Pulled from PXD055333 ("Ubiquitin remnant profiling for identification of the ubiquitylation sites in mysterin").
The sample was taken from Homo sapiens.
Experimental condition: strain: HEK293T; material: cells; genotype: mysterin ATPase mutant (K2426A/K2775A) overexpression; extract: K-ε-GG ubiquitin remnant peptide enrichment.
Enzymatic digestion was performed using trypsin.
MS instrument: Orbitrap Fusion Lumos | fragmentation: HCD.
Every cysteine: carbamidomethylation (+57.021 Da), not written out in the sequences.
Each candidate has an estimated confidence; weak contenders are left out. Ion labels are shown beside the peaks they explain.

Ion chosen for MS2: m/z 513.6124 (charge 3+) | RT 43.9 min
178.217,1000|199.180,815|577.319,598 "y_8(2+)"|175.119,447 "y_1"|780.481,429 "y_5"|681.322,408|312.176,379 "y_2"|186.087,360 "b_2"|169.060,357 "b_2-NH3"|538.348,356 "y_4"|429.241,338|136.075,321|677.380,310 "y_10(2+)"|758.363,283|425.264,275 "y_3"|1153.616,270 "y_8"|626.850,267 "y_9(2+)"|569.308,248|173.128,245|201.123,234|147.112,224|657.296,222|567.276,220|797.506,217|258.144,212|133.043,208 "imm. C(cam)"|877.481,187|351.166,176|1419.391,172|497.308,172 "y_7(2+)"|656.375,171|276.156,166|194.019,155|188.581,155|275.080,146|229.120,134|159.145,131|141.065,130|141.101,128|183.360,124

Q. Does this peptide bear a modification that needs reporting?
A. Yes. Modification(s): a diglycine remnant of ubiquitin on K8.

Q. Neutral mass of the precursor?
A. With 1.00728 as the proton mass, (m/z − 1.00728) × 3 = 1537.815 Da.

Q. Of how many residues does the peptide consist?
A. 12 residues.

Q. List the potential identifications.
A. GQTVCNVK(+114.04)LLHR (confidence 99%)

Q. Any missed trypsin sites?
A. The peptide contains none.

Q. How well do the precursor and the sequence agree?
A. The mass error is +0.4 ppm, as the calculated m/z is 513.6122.

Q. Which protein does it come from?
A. Nuclear pore complex protein Nup205 (NUP205, Q92621), residues 1223 to 1234.

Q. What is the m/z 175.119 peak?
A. The signal at m/z 175.119 corresponds to y_1, namely the last residue (R), charge 1+.